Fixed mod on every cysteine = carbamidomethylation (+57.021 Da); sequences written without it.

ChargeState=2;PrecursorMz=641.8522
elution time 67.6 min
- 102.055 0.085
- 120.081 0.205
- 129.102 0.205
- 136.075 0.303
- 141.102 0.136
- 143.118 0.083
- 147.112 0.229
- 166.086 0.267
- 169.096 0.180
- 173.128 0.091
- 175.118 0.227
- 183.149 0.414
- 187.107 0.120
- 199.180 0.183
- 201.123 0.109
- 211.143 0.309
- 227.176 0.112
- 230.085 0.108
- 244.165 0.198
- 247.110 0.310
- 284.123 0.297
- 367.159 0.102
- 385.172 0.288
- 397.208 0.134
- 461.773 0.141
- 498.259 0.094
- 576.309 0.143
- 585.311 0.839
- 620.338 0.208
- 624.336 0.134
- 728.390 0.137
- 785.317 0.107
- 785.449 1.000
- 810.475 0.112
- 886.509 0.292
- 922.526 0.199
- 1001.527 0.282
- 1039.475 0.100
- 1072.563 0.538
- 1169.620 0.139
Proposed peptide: LPADTPLLTGQ(+0.98)R (prob. 0.90)
Elemental formula: C56H95N15O19; Calculated mass: 1281.6929 Da; Share of listed intensity explained: 63%; Cleavages seen: 7 of 11; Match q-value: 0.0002; Observed mass: 1281.690 Da; Order not fixed by the main ion series: P6-T9, G10-Q11
Labelled peaks: 175.118 y1, 785.449 y7, 886.509 y8, 1001.527 y9, 1072.563 y10, 1169.620 y11, 585.311 y11^2, 211.143 b2, 397.208 b4, 498.259 b5, 922.526 b9, 576.309 y11-H2O^2, 183.149 a2, 141.102 int PA-CO, 169.096 int PA, 199.180 int LL-CO, 227.176 int LL, 284.123 int PAD, 385.172 int PADT

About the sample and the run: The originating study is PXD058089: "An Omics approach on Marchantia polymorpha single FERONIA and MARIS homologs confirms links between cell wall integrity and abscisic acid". organism=Marchantia polymorpha. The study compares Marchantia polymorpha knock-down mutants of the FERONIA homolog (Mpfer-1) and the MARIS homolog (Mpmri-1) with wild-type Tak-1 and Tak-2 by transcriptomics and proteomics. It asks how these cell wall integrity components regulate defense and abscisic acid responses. Sample conditions: run type: fraction series; material: thallus with rhizoids; pooled conditions: Tak-1, Tak-2, Mpfer-1, Mpmri-1; extract: strong cation exchange fractionation; fraction: SCX fraction 6. The proteins had been digested by trypsin. Spectra were recorded on Q Exactive Plus using HCD fragmentation.